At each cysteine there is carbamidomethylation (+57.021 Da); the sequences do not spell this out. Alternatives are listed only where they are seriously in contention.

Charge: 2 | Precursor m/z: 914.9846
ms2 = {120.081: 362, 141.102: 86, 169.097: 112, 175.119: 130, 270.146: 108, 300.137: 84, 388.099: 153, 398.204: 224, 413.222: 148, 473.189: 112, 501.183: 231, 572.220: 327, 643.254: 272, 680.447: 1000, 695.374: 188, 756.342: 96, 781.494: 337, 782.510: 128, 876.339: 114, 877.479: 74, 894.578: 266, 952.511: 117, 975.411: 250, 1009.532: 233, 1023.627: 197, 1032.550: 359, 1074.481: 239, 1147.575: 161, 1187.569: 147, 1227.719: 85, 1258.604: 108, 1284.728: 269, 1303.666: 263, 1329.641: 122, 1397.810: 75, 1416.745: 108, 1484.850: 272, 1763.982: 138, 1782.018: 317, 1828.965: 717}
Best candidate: IPAMLGVDPFQSTPSLR - good, 90%
Mods: none
Theoretical neutral mass: 1827.9553 Da
Precursor mass error: -0.4 ppm
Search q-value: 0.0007
Observed mass: 1827.955 Da
Residues whose order the peaks leave open: I1-M4, G6-V7, P9-L16
Explained peaks:
| m/z | ion |
|---|---|
| 1828.965 | precursor |
| 120.081 | F immonium |
| 1032.550 | y9 |
| 1303.666 | y12 |
| 1147.575 | y10 |
| 413.222 | b4 |
| 175.119 | y1 |
| 1416.745 | y13 |

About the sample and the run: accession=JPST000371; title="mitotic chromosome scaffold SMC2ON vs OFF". Biological source: Gallus gallus. The study compares the protein composition of mitotic chromosome scaffolds from chicken cells with the condensin subunit SMC2 switched on or off. It uses SILAC labelling so that both conditions are mixed and quantified within the same runs. Sample conditions: material: mitotic chromosome scaffold; silac mix: SMC2 on versus SMC2 off. Proteolysis: trypsin. Instrument = LTQ Orbitrap Velos.